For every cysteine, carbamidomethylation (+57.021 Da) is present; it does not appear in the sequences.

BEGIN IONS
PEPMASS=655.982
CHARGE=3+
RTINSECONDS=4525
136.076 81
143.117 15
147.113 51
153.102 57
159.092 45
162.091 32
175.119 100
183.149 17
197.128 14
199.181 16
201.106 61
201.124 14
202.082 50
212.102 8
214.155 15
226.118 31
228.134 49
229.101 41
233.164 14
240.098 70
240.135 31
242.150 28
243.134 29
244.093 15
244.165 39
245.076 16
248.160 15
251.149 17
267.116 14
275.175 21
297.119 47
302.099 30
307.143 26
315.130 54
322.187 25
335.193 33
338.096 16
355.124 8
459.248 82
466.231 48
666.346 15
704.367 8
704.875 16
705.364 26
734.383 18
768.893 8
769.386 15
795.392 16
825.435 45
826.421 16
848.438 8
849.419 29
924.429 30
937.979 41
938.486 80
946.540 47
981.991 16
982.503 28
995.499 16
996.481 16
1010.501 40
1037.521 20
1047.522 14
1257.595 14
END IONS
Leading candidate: EQDEGLEKLEETVMSTK (very strong)
Elemental formula: C81H136N20O34S
Theoretical neutral mass: 1964.9249 Da
Matched intensity: 18%
Cleavages seen: 9 of 16
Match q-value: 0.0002
Order taken from the database: E1-G5, L6-K8, T12-V13
Annotation: b2-18 (240.10); y1 (147.11); y4 (466.23); y3-18^2 (159.09); y3 (335.19); y8 (924.43); y9 (1037.52); y7 (795.39); y6 (666.35); y2 (248.16); b3-18 (355.12); y12^2 (704.37)

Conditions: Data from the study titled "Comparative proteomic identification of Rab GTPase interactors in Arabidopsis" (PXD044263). Sampled organism(s): Arabidopsis thaliana. Experimental condition: strain: Col-0; material: roots; treatment: naphthyl acetic acid; dose: 5 µM; time: 3 days after treatment (17 days growth); medium: 0.3x Murashige and Skoog, 1% sucrose, liquid; extract: anti-GFP co-immunoprecipitation of crosslinked microsomes. Peptides were produced with trypsin as the protease. Tandem mass spectra were obtained on Q Exactive.